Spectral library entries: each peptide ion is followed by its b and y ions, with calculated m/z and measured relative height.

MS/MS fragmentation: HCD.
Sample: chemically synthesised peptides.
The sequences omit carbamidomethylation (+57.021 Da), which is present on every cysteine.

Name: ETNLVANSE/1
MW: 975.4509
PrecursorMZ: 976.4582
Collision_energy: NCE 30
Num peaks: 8
231.098 6 b2
235.092 8 y2
345.140 94 b3
349.135 10 y3
458.225 100 b4
519.241 8 y5
557.293 31 b5
628.330 14 b6

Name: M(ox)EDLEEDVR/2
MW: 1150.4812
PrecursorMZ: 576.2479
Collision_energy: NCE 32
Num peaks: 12
175.119 12 y1
274.187 100 y2
277.085 20 b2
389.214 11 y3
392.112 28 b3
505.196 4 b4
518.257 23 y4
634.239 2 b5
647.299 37 y5
760.384 30 y6
875.411 44 y7
1004.453 12 y8

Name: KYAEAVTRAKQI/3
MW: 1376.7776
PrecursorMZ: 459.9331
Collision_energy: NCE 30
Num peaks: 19
132.102 32 y1
260.160 15 y2
292.166 13 b2
408.259 8 y7^2
443.777 18 y8^2
492.245 6 b4
495.772 18 b9^2
508.298 23 y9^2
543.817 81 y10^2
559.819 100 b10^2
563.282 18 b5
623.849 29 b11^2
625.349 92 y11^2
662.351 8 b6
716.441 37 y6
815.510 21 y7
886.547 32 y8
990.537 31 b9
1015.589 21 y9